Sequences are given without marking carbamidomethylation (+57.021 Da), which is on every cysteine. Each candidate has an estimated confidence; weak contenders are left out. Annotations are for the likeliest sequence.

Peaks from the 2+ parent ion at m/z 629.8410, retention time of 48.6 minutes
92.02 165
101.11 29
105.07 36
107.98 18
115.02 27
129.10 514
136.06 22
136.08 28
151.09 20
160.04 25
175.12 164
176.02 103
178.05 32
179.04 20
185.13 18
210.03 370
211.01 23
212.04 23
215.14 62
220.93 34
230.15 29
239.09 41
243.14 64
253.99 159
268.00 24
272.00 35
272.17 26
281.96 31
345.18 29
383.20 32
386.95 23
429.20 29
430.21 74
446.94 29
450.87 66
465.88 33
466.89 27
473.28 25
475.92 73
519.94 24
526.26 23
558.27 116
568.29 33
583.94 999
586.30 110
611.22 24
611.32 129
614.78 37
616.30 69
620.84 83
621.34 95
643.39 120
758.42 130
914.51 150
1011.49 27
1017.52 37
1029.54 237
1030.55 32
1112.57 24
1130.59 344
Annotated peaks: y(1) +R = 175.12, y(5) = 643.39, y(6) +D = 758.42, y(8) +GV = 914.51, y(9) +D = 1029.54, y(10) +T = 1130.59, b(2) +KT = 230.15, b(3) +D = 345.18, b(6) +GVD = 616.30, y(10)-H2O = 1112.57, a(1) = 101.11, precursor-H2O++ = 620.84, precursor-NH3++ = 621.34
Possible identities:
- KTDGVDQQLVR (0.99)
Modifications: none; Elemental formula: C52H91N17O19; Calculated mass: 1257.6677 Da; Precursor mass error: -0.2 ppm; Intensity explained: 28%; Cleavages seen: 6 of 10; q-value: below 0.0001; Observed mass: 1257.667 Da

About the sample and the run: Peptides were generated by digestion with trypsin. Acquisition instrument: Q Exactive.